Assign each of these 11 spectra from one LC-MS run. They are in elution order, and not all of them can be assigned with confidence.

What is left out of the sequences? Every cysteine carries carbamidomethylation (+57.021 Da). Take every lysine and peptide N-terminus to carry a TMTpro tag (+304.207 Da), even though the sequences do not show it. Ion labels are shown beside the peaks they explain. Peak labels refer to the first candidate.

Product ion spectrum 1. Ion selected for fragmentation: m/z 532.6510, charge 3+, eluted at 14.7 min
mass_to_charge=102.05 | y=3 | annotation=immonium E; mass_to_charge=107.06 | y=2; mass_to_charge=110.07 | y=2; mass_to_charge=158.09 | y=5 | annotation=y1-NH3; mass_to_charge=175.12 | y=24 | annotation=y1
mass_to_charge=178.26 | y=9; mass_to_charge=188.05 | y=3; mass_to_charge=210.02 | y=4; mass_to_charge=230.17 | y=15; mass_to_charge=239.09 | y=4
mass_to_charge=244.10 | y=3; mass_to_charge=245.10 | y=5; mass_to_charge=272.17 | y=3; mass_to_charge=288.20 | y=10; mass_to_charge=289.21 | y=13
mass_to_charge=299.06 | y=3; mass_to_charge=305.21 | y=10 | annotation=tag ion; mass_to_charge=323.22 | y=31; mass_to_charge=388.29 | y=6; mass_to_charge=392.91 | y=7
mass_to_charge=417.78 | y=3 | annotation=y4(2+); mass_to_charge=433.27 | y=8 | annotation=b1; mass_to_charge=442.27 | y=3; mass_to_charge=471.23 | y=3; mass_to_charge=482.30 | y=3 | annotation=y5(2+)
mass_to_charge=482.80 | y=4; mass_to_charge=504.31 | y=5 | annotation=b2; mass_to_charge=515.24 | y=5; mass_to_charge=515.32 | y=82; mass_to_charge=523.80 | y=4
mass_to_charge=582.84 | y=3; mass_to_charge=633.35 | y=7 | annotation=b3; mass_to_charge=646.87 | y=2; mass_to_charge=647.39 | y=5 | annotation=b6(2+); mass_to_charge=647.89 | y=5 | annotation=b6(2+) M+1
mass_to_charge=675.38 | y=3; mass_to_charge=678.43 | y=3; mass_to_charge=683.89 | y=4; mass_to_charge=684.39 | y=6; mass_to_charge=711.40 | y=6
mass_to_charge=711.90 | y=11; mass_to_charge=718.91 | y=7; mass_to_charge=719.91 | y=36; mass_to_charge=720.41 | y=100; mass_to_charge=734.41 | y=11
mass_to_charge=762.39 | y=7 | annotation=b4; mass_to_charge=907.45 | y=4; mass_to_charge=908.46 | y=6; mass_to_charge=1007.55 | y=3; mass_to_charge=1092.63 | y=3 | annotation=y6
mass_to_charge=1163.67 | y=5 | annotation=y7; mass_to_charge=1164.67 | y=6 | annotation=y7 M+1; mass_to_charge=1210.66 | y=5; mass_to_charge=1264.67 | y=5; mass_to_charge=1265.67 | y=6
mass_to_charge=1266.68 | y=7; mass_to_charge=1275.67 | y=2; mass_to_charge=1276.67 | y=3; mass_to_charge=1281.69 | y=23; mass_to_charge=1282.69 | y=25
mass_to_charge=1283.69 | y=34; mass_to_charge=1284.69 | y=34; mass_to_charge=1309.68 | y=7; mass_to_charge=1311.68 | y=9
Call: QAEEVKQR
Probability correct: 90%
Share of listed intensity explained: 14%

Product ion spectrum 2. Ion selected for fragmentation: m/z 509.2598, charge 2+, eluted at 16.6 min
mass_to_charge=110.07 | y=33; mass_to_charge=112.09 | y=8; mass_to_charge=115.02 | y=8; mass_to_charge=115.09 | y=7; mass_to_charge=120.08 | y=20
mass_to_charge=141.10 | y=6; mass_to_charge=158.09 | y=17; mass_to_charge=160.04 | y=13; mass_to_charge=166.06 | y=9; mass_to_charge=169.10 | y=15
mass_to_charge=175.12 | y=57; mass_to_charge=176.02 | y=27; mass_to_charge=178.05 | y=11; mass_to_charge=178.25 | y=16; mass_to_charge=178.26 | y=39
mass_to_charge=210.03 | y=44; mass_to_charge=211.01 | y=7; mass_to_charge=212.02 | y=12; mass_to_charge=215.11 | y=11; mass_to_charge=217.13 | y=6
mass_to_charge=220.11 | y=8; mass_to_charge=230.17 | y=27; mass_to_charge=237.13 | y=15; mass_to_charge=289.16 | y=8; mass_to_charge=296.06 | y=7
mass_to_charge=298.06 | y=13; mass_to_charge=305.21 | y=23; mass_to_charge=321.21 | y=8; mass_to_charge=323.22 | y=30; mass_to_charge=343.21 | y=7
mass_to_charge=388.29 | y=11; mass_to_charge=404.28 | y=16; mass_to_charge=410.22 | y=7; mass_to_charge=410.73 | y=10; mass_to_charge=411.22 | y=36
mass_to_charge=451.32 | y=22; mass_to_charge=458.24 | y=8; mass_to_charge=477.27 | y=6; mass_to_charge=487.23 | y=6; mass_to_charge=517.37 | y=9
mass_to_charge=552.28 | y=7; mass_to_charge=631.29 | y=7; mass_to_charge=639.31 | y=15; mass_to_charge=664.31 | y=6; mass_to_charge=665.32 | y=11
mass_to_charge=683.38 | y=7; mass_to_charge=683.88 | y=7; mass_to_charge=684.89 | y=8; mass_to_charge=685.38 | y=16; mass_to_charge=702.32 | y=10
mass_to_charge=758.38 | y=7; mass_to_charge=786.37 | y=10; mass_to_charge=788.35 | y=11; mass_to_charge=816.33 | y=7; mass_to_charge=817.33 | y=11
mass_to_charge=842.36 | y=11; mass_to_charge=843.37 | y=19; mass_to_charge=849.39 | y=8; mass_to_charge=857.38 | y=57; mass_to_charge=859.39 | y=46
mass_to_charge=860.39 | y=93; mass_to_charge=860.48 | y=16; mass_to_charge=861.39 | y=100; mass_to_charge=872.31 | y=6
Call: none found

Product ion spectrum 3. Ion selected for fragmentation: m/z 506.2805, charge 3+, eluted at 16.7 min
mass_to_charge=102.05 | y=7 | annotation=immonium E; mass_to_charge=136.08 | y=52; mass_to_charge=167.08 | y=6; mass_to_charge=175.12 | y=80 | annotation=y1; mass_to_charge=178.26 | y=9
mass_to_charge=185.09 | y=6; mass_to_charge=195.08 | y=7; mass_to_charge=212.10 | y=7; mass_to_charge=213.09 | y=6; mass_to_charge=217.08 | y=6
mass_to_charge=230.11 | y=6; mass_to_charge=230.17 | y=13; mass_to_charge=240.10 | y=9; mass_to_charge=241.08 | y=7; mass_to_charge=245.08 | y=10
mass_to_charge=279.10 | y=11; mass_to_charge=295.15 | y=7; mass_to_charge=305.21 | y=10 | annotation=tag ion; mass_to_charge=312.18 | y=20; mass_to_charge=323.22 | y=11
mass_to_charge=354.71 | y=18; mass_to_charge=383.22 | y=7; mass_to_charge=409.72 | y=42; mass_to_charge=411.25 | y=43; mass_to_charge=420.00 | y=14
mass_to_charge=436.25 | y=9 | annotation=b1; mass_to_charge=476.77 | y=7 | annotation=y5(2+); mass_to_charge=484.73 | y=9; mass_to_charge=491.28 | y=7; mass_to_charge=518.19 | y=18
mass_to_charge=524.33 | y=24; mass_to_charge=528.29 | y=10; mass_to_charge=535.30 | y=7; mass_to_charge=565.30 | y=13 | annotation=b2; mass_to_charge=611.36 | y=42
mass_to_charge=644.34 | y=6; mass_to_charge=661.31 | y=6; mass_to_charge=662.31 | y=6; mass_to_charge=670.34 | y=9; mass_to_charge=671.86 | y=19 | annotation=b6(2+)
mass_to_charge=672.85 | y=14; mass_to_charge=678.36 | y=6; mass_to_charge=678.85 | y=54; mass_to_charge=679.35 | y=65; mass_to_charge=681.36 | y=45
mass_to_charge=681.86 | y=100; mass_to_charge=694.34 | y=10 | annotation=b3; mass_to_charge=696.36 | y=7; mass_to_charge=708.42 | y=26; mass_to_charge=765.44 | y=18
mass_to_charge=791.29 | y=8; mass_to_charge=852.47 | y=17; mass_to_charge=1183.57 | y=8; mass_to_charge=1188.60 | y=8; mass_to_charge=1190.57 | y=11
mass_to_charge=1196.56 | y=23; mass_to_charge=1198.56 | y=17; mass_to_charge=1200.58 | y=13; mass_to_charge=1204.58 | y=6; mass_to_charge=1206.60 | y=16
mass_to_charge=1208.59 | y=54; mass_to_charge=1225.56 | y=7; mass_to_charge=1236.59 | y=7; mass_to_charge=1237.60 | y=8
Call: MEETKDR
Probability correct: 30%
Competing matches: something unlisted (prob. 70%)

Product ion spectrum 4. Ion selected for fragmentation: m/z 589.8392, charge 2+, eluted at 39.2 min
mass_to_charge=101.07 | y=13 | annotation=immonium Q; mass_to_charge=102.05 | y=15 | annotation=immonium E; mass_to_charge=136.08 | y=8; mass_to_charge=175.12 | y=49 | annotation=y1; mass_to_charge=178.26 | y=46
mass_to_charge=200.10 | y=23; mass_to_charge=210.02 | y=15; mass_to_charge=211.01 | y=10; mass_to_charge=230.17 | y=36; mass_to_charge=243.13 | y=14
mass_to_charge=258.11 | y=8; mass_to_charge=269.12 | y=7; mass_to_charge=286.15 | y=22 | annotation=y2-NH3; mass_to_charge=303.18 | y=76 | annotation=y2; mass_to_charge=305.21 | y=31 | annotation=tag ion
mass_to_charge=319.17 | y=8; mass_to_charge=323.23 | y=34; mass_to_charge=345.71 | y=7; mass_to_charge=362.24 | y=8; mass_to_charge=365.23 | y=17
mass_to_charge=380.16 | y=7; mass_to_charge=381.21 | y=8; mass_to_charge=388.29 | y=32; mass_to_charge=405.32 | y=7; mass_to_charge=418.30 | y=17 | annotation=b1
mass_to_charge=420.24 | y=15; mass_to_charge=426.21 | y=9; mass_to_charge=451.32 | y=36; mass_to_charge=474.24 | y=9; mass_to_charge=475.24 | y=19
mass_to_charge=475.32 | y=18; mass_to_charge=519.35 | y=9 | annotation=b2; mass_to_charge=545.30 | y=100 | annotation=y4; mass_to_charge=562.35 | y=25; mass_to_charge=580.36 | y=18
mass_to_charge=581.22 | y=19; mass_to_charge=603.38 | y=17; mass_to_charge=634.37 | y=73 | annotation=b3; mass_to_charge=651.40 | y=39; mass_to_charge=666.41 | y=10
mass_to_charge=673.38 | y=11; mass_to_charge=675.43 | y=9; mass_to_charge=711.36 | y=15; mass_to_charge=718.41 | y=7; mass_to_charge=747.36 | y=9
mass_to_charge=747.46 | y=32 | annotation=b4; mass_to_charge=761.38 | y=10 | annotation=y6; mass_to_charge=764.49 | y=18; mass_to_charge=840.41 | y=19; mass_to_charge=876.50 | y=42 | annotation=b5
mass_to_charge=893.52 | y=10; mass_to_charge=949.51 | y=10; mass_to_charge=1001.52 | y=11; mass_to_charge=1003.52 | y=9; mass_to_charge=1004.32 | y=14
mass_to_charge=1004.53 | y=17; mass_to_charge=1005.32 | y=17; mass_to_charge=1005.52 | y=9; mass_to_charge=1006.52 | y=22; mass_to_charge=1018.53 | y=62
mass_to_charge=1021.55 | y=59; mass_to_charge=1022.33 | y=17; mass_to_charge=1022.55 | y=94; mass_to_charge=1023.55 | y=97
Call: LTDLEQR
Probability correct: 75%
Competing matches: something unlisted (prob. 25%)

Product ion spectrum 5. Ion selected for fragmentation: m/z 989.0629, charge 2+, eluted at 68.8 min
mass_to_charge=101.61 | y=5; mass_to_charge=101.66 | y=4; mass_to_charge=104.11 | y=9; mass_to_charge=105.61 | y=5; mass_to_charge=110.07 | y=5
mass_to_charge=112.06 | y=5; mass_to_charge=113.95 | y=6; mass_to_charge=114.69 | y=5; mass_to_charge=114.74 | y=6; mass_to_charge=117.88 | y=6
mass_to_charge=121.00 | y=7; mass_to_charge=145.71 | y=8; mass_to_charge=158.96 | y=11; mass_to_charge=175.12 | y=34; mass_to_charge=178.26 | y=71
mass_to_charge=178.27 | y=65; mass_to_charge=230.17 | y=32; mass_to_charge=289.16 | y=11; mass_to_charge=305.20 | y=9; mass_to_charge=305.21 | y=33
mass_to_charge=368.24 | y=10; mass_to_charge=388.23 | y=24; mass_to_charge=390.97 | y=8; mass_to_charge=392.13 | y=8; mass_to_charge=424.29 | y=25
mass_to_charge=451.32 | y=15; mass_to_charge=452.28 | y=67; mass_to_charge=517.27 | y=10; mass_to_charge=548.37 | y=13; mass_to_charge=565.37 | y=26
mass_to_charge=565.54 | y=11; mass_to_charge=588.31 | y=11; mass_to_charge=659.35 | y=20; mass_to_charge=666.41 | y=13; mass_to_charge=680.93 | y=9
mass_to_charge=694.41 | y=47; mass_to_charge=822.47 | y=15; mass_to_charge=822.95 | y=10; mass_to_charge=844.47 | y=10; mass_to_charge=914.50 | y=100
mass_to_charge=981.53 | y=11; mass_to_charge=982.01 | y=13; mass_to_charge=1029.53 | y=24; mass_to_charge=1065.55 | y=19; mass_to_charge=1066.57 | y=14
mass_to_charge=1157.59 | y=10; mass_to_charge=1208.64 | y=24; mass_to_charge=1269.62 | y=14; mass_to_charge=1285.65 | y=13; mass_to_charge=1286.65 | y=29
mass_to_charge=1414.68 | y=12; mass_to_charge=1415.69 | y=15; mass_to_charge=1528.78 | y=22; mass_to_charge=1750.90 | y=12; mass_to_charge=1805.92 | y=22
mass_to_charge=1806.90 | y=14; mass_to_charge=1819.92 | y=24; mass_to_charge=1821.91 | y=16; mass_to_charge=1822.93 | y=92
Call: no peptide assigned

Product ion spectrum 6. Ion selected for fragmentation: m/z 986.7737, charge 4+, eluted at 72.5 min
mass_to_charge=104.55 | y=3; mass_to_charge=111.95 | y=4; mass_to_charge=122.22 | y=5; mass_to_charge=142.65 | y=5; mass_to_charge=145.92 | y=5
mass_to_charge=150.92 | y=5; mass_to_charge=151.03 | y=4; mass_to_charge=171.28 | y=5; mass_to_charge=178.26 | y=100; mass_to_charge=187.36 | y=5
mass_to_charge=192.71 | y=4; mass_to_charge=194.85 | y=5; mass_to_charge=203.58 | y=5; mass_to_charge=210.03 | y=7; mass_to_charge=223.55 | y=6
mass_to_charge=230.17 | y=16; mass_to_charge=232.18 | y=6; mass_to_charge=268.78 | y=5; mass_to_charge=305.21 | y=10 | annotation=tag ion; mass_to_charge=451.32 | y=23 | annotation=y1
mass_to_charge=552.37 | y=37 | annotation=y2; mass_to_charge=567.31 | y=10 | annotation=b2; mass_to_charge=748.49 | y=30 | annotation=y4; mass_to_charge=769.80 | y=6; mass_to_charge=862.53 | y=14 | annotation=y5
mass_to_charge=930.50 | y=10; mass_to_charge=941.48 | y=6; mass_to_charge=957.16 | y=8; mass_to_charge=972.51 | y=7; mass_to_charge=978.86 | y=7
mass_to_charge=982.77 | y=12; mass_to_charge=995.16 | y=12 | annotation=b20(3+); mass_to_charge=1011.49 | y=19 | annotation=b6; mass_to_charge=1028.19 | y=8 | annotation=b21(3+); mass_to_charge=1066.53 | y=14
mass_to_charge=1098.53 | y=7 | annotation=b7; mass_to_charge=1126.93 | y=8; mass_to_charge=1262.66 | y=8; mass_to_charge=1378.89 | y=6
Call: FDSLEDSPEEREPLQKFPDDVNPVTK
Probability correct: 90%
Share of listed intensity explained: 37%

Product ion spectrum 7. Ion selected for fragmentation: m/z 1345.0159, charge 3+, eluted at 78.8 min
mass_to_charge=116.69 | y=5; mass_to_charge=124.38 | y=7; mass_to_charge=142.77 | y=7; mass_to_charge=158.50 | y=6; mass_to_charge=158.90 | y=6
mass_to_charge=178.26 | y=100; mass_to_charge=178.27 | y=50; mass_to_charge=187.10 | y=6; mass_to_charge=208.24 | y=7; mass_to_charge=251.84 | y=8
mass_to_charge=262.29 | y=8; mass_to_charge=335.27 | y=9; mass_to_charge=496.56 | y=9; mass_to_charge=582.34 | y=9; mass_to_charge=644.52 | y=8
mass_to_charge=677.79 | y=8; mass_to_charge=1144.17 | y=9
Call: no reliable match

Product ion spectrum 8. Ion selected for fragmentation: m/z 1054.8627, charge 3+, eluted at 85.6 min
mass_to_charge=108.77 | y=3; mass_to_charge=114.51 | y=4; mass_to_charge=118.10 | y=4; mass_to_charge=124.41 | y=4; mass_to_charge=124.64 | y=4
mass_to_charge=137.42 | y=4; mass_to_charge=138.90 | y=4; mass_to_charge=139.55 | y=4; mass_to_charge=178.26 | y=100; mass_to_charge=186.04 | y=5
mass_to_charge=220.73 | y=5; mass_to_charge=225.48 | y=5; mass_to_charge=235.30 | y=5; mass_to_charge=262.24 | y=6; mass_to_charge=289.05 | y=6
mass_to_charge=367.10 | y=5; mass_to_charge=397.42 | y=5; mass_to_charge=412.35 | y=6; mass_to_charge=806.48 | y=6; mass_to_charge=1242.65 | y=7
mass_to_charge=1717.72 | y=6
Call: unknown

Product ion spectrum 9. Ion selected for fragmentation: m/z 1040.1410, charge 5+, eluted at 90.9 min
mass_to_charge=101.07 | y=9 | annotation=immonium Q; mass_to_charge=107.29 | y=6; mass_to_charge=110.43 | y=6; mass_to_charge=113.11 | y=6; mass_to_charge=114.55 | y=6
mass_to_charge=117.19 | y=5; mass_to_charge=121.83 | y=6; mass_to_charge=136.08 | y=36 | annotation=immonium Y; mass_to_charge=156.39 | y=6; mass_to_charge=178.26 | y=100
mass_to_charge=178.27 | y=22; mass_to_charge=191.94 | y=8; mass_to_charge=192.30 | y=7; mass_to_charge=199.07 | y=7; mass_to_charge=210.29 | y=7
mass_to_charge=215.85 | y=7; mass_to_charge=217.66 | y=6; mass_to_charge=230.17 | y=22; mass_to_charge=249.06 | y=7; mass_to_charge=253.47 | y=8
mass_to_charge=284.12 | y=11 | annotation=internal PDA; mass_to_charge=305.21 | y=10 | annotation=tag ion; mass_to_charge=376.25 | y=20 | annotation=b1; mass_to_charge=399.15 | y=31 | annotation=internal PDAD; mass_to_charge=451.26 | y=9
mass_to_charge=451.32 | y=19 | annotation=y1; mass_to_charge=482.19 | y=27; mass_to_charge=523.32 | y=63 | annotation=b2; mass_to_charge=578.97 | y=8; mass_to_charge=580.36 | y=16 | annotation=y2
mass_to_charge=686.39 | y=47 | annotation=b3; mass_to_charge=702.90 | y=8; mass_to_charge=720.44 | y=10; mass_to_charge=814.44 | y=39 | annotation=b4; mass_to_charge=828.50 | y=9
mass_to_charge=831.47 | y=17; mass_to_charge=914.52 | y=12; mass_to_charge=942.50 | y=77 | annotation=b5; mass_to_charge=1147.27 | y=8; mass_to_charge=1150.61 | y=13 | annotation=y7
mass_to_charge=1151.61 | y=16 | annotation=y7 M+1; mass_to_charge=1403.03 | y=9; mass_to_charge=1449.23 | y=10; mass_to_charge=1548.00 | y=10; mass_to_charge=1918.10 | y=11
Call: AFYQQPDADTIGYVASEEAFVKESKEETPGTEWEK
Probability correct: 60%
Competing matches: something unlisted (prob. 40%)

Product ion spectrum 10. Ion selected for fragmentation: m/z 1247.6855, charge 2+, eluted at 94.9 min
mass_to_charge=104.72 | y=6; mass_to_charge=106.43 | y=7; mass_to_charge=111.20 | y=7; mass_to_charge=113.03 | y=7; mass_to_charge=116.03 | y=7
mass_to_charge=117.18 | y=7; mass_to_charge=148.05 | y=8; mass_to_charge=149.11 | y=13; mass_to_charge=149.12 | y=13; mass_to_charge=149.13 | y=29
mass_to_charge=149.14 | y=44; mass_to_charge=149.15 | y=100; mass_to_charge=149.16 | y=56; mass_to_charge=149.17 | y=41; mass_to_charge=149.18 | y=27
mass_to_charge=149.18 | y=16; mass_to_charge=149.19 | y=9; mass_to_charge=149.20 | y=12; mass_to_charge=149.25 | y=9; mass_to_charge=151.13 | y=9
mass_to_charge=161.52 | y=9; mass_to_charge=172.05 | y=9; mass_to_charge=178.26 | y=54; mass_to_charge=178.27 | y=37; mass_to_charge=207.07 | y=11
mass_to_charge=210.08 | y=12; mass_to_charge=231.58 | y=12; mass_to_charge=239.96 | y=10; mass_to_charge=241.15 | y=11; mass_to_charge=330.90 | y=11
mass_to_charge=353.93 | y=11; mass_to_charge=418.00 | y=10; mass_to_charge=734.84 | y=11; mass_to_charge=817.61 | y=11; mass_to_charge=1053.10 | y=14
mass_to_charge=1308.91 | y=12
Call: unknown

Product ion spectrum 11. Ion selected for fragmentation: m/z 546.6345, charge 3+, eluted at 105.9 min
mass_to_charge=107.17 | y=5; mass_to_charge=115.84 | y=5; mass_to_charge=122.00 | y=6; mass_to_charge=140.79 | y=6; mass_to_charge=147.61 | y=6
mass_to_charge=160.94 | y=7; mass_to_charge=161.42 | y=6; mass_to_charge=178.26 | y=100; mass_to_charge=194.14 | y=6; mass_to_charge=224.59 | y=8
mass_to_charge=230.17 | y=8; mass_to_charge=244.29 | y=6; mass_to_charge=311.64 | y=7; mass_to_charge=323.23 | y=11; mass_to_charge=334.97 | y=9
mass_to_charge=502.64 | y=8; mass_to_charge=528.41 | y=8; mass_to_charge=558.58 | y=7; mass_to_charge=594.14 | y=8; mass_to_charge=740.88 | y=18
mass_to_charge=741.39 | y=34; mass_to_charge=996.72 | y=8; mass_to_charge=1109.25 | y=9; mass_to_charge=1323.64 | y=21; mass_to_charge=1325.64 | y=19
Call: unidentified

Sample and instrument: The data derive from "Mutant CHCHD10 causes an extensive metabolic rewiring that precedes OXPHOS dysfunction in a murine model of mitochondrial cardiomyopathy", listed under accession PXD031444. The sample is from Mus musculus. Recorded for this sample: material: heart. The proteins were cleaved with trypsin. The instrument was Orbitrap Fusion Lumos, and the fragmentation method was HCD.